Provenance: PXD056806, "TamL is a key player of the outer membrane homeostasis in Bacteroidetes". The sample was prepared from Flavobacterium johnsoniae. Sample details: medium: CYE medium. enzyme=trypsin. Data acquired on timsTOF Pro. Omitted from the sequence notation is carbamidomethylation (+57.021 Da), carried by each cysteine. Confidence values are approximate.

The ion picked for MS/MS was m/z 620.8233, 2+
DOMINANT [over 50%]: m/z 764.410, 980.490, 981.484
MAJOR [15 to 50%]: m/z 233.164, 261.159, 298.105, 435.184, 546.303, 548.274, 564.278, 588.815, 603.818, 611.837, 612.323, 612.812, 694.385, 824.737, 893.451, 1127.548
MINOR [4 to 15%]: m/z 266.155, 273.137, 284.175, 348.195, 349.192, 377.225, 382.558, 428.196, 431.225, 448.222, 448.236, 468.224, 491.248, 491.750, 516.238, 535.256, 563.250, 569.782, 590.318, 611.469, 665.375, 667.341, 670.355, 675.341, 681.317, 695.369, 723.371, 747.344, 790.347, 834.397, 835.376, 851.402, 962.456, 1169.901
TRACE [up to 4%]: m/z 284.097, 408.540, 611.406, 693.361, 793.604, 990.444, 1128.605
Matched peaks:
284.175 → y2
546.303 → y4
693.361 → y5
764.410 → y6
893.451 → y7
980.490 → y8
1127.548 → y9
564.278 → y9^2+
261.159 → b2
348.195 → b3
548.274 → b5
233.164 → a2
435.184 → internal-FSEA
ID: LFSEAFVYHK, probability 0.99
Chemical formula: C61H85N13O15; Monoisotopic mass: 1239.6288 Da; Mass error: +2.6 ppm; Matched intensity: 40%; Cleavages seen: 7 of 9; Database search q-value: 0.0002; Taxon: Flavobacterium johnsoniae; Order not shown by the fragments: V7-Y8, H9-K10